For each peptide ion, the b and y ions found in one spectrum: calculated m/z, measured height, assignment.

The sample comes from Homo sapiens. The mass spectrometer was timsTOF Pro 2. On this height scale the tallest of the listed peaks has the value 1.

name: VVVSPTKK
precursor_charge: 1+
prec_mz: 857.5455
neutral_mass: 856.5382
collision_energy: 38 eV
Peak m/z | Int. | ion
----- | ----- | -----
560.340 | 1.00 | y5
473.308 | 0.64 | y4
659.409 | 0.48 | y6
711.440 | 0.43 | b7
482.297 | 0.39 | b5

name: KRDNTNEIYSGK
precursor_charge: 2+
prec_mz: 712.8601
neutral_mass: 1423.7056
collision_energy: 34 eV
Peak m/z | Int. | ion
----- | ----- | -----
454.230 | 1.00 | y4
858.406 | 0.94 | b7
400.230 | 0.71 | b3
567.314 | 0.58 | y5
291.166 | 0.51 | y3
971.490 | 0.36 | b8
1134.554 | 0.14 | b9
1221.586 | 0.14 | b10

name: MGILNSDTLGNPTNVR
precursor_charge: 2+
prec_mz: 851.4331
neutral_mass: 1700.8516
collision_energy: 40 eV
Peak m/z | Int. | ion
----- | ----- | -----
971.527 | 1.00 | y9
700.374 | 0.87 | y6
1287.629 | 0.85 | y12
302.153 | 0.81 | b3
757.395 | 0.81 | y7
870.479 | 0.73 | y8
529.280 | 0.39 | b5
586.331 | 0.39 | y5
388.230 | 0.33 | y3
731.339 | 0.31 | b7
1173.586 | 0.30 | y11
274.187 | 0.15 | y2
616.312 | 0.15 | b6
1086.554 | 0.15 | y10
1116.535 | 0.15 | b11
1400.713 | 0.15 | y13

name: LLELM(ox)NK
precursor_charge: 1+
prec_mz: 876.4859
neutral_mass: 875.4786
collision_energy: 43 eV
Peak m/z | Int. | ion
----- | ----- | -----
521.275 | 1.00 | y4
763.402 | 0.34 | y6
650.318 | 0.31 | y5
261.156 | 0.23 | y2
356.218 | 0.09 | b3

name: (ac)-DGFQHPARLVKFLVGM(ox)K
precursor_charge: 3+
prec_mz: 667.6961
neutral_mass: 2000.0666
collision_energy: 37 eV
Peak m/z | Int. | ion
----- | ----- | -----
469.281 | 1.00 | y8(2+)
951.443 | 0.93 | b8
294.148 | 0.88 | y2
476.225 | 0.86 | b8(2+)
1163.596 | 0.47 | b10
838.486 | 0.40 | y7
1064.527 | 0.38 | b9
639.392 | 0.19 | y11(2+)

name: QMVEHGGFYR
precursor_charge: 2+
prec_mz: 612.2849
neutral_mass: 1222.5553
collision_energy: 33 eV
Peak m/z | Int. | ion
----- | ----- | -----
599.294 | 1.00 | y5
736.353 | 0.62 | y6
338.182 | 0.50 | y2
260.106 | 0.38 | b2
964.464 | 0.29 | y8
865.395 | 0.25 | y7
488.217 | 0.20 | b4
542.272 | 0.13 | y4
485.251 | 0.12 | y3
1095.504 | 0.06 | y9

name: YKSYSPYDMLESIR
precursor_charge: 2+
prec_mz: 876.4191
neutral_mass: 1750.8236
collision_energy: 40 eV
Peak m/z | Int. | ion
----- | ----- | -----
292.166 | 1.00 | b2
889.409 | 0.62 | b7
379.198 | 0.54 | b3
617.362 | 0.47 | y5
1248.561 | 0.47 | b10
748.402 | 0.44 | y6
1135.476 | 0.40 | b9
1373.641 | 0.38 | y11
863.429 | 0.28 | y7
1460.673 | 0.28 | y12
504.278 | 0.26 | y4
1004.436 | 0.24 | b8
542.261 | 0.22 | b4
1123.545 | 0.22 | y9
629.293 | 0.21 | b5
1210.577 | 0.20 | y10
375.235 | 0.17 | y3
1026.492 | 0.09 | y8

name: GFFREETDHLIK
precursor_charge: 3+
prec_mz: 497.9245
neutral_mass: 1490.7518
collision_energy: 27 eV
Peak m/z | Int. | ion
----- | ----- | -----
570.804 | 1.00 | y9(2+)
205.097 | 0.75 | b2
560.246 | 0.51 | b9(2+)
625.367 | 0.47 | y5
982.427 | 0.46 | b8
508.267 | 0.43 | b4
373.281 | 0.41 | y3
510.340 | 0.40 | y4
644.338 | 0.30 | y10(2+)
616.788 | 0.20 | b10(2+)
766.352 | 0.20 | b6
1119.485 | 0.18 | b9
717.872 | 0.12 | y11(2+)
637.309 | 0.10 | b5
1232.569 | 0.10 | b10

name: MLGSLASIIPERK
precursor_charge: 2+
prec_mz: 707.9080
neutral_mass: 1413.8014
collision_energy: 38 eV
Peak m/z | Int. | ion
----- | ----- | -----
1113.663 | 1.00 | y10
913.547 | 0.75 | y8
529.309 | 0.71 | y4
842.509 | 0.63 | y7
642.393 | 0.47 | y5
755.477 | 0.41 | y6
302.153 | 0.37 | b3
573.307 | 0.35 | b6
389.185 | 0.16 | b4
1026.631 | 0.15 | y9

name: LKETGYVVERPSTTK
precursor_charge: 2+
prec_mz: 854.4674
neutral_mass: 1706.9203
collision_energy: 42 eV
Peak m/z | Int. | ion
----- | ----- | -----
533.293 | 1.00 | y5
791.430 | 0.66 | b7
1337.706 | 0.64 | y12
1016.573 | 0.63 | y9
689.394 | 0.58 | y6
818.437 | 0.52 | y7
1466.749 | 0.52 | y13
371.229 | 0.49 | b3
472.277 | 0.33 | b4
917.505 | 0.29 | y8
692.361 | 0.28 | b6
1019.541 | 0.26 | b9
1236.658 | 0.24 | y11
890.498 | 0.22 | b8
529.298 | 0.14 | b5
1179.637 | 0.12 | y10
1460.774 | 0.12 | b13
1175.642 | 0.11 | b10

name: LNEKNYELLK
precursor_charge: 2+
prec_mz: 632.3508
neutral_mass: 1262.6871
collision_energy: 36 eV
Peak m/z | Int. | ion
----- | ----- | -----
762.378 | 1.00 | b6
1004.505 | 0.87 | b8
907.525 | 0.60 | y7
260.197 | 0.49 | y2
779.430 | 0.45 | y6
228.134 | 0.36 | b2
373.281 | 0.36 | y3
357.177 | 0.22 | b3

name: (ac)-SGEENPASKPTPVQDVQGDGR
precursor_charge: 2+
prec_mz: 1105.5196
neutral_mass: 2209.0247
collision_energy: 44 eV
Peak m/z | Int. | ion
----- | ----- | -----
232.140 | 1.00 | y2
404.189 | 0.84 | y4
559.199 | 0.46 | b5
1396.718 | 0.41 | y13
631.316 | 0.39 | y6
1070.522 | 0.28 | y10
814.321 | 0.16 | b8
1268.623 | 0.16 | y12